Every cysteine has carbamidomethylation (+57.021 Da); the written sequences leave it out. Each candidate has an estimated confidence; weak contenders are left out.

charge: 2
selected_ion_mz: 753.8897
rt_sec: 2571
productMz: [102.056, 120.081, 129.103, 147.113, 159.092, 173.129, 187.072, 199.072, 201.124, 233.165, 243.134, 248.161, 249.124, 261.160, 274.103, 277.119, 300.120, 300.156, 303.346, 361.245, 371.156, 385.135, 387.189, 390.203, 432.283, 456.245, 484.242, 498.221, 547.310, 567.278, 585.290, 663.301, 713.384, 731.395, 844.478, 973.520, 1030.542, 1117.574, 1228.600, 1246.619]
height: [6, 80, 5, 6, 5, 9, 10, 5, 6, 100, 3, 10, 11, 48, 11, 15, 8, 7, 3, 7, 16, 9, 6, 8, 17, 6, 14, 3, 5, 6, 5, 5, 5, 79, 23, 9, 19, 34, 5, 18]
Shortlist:
1) LFESGELPSDALTK - 0.99
Modified residues: none; Chemical formula: C67H107N15O24; Monoisotopic mass: 1505.7613 Da; Explained intensity: 92%; Bonds covered: 11 of 13; Order not shown by the fragments: L1-F2, P8-S9
Peaks accounted for: {"147.11": "y1", "248.16": "y2", "361.25": "y3", "432.28": "y4", "547.31": "y5", "731.40": "y7", "844.48": "y8", "973.52": "y9", "1030.54": "y10", "1117.57": "y11", "1246.62": "y12", "261.16": "b2", "390.20": "b3", "663.30": "b6", "129.10": "y1-18", "713.38": "y7-18", "1228.60": "y12-18", "233.17": "a2", "187.07": "int. GE", "243.13": "int. EL", "249.12": "int. FE-28", "274.10": "int. ESG", "277.12": "int. FE", "300.12": "int. PSD", "300.16": "int. GEL", "371.16": "int. PSDA", "387.19": "int. SGEL", "484.24": "int. PSDAL", "585.29": "int. PSDALT", "102.06": "immonium E", "120.08": "immonium F"}

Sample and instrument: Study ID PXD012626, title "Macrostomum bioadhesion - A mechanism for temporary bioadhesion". Species: Macrostomum lignano. Digested with trypsin. Data were collected with HCD fragmentation on Q Exactive.